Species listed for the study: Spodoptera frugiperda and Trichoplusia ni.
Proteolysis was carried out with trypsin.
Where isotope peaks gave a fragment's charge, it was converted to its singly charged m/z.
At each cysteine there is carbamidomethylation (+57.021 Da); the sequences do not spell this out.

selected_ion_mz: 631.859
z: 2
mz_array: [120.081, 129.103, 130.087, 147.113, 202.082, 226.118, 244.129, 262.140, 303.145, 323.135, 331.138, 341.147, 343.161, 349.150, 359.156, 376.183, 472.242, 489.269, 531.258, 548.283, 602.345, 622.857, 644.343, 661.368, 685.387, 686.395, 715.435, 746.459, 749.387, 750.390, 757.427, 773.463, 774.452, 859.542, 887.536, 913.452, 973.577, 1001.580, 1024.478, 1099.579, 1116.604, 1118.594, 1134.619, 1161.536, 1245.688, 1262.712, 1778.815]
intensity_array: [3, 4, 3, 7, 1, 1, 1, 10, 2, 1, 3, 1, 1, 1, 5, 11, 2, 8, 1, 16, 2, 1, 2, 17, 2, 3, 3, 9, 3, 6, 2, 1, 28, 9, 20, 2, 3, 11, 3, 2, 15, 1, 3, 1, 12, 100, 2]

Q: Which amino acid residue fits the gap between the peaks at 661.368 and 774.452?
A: The spacing comes out at 113.084. That corresponds to leucine or isoleucine (L/I), residue mass 113.084.

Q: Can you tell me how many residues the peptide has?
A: It contains 10 residues.

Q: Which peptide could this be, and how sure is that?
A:
  RYLDLILNDK (99%)

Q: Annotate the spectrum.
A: y1-H2O+ at 129.103, y1-NH3+ at 130.087, y1+ at 147.113, y2-H2O+ at 244.129, y2+ at 262.140, b2-NH3+ at 303.145, LND internal at 343.161, y3-NH3+ at 359.156, y3+ at 376.183, y4-NH3+ at 472.242, y4+ at 489.269, b4-NH3+ at 531.258, b4+ at 548.283, precursor-H2O++ at 622.857, b5-NH3+ at 644.343, b5+ at 661.368, y6+ at 715.435, a6+ at 746.459, b6-NH3+ at 757.427, b6+ at 774.452, a7+ at 859.542, b7+ at 887.536, a8+ at 973.577, b8+ at 1001.580, b9-NH3+ at 1099.579, b9+ at 1116.604, precursor+ at 1262.712

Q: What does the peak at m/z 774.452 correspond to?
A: Assignment for m/z 774.452: b6+, i.e. the first 6 residues (RYLDLI), charge 1+.

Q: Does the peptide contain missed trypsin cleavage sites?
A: 1 missed: after R1.

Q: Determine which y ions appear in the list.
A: y1, y2, y3, y4 and y6.